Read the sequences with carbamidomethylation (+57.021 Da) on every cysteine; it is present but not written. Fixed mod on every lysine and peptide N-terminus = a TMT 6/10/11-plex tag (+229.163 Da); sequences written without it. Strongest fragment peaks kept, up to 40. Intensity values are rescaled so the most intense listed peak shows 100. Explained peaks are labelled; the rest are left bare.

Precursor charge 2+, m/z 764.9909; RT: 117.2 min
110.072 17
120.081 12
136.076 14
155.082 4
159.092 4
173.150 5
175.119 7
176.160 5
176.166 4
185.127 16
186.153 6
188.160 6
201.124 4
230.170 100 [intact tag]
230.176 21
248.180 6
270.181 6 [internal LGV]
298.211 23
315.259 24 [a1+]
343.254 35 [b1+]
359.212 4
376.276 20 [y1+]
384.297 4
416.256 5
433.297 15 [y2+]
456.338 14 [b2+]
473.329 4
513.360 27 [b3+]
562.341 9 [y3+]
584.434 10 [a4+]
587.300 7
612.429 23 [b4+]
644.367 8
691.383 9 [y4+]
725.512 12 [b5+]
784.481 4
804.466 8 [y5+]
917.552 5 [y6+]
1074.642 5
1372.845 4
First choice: LLGVIIEEGK
Confidence: confident, 99%
Modifications: only the fixed ones
Molecular formula: C65[13C]8H127N13[15N]2O19
Calculated mass: 1527.9642 Da
Error: +2.0 ppm
Intensity explained: 62%
Bond coverage: 9 of 9
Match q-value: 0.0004
Source protein: Receptor-interacting serine/threonine-protein kinase 1 (RIPK1, Q13546)
Protein positions: 78-87
Taxon: Homo sapiens
Observed mass: 1527.967 Da
Stretches of unproven order: none

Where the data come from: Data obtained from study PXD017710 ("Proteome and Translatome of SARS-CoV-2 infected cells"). The sample under study is from Homo sapiens. Recorded for this sample: run type: fraction series; material: cells; fraction: 5. Digest: trypsin. Instrument: Q Exactive HF; fragmentation: HCD.